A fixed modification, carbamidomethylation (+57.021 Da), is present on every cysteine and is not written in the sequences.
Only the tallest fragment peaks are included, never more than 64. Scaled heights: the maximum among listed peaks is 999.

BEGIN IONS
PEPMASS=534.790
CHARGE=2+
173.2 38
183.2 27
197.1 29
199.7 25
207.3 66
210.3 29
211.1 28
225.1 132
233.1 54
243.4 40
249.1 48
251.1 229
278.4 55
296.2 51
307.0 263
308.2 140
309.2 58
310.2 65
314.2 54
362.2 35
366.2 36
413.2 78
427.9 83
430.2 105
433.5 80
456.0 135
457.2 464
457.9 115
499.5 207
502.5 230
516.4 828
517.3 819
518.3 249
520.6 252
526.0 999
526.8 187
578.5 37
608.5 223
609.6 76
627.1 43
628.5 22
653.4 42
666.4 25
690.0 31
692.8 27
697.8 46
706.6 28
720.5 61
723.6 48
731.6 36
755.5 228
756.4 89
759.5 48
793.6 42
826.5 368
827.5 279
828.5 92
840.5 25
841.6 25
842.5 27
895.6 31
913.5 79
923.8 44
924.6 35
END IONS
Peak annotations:
y2+: 310.2
y5+: 608.5
y6+: 755.5
y7+: 826.5
y8+: 913.5
y8++: 457.2
b3+: 314.2
b7+: 759.5
y8-H2O+: 895.6
b2-H2O+: 225.1
b3-H2O+: 296.2
prec-H2O++: 526.0
y5+ isotope: 609.6
y6+ isotope: 756.4
First choice: [Acetyl]-LSAFGQIYK (probable)
PTMs: acetylation on the N-terminus
Chemical formula: C51H77N11O14
Calculated mass: 1067.5651 Da
Share of listed intensity explained: 34%
Backbone bonds with an ion: 5 of 8
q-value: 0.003
Taxon: Homo sapiens
Precursor neutral mass: 1067.565 Da
Residues whose order the peaks leave open: G5-I7, Y8-K9

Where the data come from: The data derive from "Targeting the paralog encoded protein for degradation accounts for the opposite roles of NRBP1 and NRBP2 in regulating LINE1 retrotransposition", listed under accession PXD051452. Species sampled: Homo sapiens. The sample: strain: MCF-7; material: cells; extract: immunoprecipitate, in-gel trypsin digest. Peptides were generated by digestion with trypsin. Fragments were measured at unit resolution, so match them within 0.5 m/z.